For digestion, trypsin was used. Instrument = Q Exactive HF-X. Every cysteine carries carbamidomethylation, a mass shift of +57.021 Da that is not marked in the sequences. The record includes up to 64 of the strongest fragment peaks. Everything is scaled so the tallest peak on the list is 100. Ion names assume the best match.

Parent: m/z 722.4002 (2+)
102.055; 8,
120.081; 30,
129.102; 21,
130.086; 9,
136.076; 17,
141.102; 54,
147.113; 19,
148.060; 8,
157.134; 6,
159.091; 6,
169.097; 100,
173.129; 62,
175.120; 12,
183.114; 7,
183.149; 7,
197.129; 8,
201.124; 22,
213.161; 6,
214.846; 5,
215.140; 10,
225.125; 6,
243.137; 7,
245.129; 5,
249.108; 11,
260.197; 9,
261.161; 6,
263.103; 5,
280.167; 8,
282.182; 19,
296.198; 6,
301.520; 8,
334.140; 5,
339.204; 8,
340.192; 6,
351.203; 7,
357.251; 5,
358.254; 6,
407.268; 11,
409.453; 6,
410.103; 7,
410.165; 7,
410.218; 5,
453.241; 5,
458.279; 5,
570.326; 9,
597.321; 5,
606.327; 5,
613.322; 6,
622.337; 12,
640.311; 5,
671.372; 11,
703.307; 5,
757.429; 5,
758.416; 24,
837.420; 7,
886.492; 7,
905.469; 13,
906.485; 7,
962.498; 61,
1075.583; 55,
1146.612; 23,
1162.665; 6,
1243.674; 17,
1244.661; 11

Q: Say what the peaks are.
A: 147.113 = y1, 260.197 = y2, 407.268 = y3, 570.326 = y4, 671.372 = y5, 758.416 = y6, 905.469 = y7, 453.241 = y7²⁺, 962.498 = y8, 1075.583 = y9, 1146.612 = y10, 1243.674 = y11, 622.337 = y11²⁺, 201.124 = b2, 129.102 = y1-H2O, 130.086 = y1-NH3, 183.114 = b2-H2O, 280.167 = b3-H2O, 351.203 = b4-H2O, 173.129 = a2, 141.102 = int(PA-CO), 169.097 = int(PA), 261.161 = int(FI), 282.182 = int(IPA), 339.204 = int(PALG), 120.081 = imm(F), 136.076 = imm(Y)

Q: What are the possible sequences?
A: SIPALGFSTYFIK (very strong, 99%)

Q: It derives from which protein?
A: alpha-mannosidase (DPMN_035724, A0A9D4M9P2, Dreissena polymorpha), residues 872 to 884.

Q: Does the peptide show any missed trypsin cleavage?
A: It has none.

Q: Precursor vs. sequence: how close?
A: Theory gives m/z 722.3978; the error is then +3.4 ppm.

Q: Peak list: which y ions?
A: y1, y2, y3, y4, y5, y6, y7, y8, y9, y10 and y11.